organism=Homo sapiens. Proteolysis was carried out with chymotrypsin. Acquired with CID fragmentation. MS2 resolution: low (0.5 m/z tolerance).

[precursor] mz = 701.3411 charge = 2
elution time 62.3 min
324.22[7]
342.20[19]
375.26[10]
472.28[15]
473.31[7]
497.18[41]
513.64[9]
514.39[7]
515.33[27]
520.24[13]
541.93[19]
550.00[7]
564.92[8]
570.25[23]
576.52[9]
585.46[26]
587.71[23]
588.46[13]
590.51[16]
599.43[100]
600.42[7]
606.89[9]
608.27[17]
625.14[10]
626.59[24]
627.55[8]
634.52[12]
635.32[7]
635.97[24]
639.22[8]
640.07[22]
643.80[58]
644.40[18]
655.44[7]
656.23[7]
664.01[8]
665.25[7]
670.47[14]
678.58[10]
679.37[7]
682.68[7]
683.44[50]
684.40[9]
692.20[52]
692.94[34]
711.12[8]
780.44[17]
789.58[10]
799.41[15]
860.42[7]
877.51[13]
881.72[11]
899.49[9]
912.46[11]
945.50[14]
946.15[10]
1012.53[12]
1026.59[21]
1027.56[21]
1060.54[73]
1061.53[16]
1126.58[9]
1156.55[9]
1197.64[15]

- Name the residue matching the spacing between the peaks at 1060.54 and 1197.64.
  The spacing of 137.10 matches histidine (H), whose residue mass is 137.06.

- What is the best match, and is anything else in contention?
  DGTTDITRTVHW (prob. 0.99)

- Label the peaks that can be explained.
  599.43 (b11²⁺) | 1060.54 (b10) | 643.80 (y11²⁺) | 692.20 (parent-H2O²⁺) | 1027.56 (y8) | 342.20 (y2) | 1061.53 (b10 13C) | 1197.64 (b11) | 799.41 (y6) | 912.46 (y7) | 375.26 (b4) | 564.92 (y9²⁺) | 324.22 (y2-H2O) | 860.42 (b8)

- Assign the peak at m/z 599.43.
  Ion: b11²⁺. m/z: 599.43. Corresponds to the first 11 residues (DGTTDITRTVH), charge 2+.

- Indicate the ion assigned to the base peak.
  The peak at m/z 599.43 belongs to b11²⁺, i.e. the first 11 residues (DGTTDITRTVH), charge 2+.

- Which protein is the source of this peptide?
  Xaa-Pro aminopeptidase 2 (XPNPEP2, O43895), residues 457 to 468.

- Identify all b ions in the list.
  b4, b8, b10 and b11.